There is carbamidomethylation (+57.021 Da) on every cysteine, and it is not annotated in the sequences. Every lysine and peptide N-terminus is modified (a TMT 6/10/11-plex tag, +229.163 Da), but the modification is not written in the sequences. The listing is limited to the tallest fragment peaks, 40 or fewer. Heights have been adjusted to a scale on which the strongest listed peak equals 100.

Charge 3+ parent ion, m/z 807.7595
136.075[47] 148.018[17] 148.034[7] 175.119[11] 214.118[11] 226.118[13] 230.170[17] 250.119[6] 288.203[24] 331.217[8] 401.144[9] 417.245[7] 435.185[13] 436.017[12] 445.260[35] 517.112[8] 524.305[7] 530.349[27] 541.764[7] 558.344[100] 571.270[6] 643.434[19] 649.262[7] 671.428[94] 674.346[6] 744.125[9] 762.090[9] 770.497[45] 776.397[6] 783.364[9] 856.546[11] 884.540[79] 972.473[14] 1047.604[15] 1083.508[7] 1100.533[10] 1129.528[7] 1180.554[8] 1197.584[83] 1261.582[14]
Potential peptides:
1) TNLIVNYLPQNM(ox)TQEELR (99%)
Molecular formula: C102[13C]4H174N27[15N]O34S
Monoisotopic mass: 2420.2573 Da
Intensity explained: 82%
Protein's organism: Mus musculus
Peak labels:
| m/z | ion |
|---|---|
| 136.08 | Y immonium |
| 175.12 | y1 |
| 214.12 | internal VN |
| 226.12 | internal PQ |
| 230.17 | cleaved tag |
| 288.20 | y2 |
| 331.22 | b1 |
| 417.25 | y3 |
| 445.26 | b2 |
| 530.35 | a3 |
| 558.34 | b3 |
| 643.43 | a4 |
| 671.43 | b4 |
| 674.35 | y5 |
| 770.50 | b5 |
| 856.55 | a6 |
| 884.54 | b6 |
| 972.47 | y8-CH4SO |
| 1047.60 | b7 |
| 1100.53 | y9-CH4SO |
| 1197.58 | y10-CH4SO |
| 1261.58 | y10 |

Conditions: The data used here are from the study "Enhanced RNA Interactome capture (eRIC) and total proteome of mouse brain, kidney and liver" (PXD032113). Organism: Mus musculus. Conditions of this sample: strain: C57BL/6J; genotype: wild type. Proteins were cut into peptides with trypsin. Instrument of acquisition: Orbitrap Fusion Lumos.